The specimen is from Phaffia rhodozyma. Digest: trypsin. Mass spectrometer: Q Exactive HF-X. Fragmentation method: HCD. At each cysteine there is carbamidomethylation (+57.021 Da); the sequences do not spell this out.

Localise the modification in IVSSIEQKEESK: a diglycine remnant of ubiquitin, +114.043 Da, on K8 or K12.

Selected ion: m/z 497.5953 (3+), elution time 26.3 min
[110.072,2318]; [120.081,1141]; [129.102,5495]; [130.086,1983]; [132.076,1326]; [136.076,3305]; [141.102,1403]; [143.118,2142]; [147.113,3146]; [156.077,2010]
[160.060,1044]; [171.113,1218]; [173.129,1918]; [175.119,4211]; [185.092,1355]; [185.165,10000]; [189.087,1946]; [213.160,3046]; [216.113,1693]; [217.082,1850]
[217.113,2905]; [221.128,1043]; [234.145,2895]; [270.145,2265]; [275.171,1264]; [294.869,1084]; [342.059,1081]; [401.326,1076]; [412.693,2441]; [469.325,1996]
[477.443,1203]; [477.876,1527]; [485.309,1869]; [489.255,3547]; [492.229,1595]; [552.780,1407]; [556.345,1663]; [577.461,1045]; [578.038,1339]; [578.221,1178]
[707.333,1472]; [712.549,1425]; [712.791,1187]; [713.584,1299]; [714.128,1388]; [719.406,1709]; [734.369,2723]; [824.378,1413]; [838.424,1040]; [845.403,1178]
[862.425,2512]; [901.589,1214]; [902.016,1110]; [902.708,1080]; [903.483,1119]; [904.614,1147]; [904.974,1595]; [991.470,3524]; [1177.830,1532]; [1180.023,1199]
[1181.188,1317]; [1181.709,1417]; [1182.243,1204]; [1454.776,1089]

The modification is placed on K8, which gives IVSSIEQK[GG]EESK. A modification at K8 accounts for y1 at 147.113, y2 at 234.145 and y4 at 492.229, whereas one at K12 does not.

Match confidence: near certain
Identified fragments: a2 (185.165), y1-H2O (129.102), y7 (991.470), y1 (147.113), b2 (213.160), y2 (234.145), y5 (734.369), y6 (862.425), y1-NH3 (130.086), y4 (492.229), y8++ (552.780), y6-NH3 (845.403)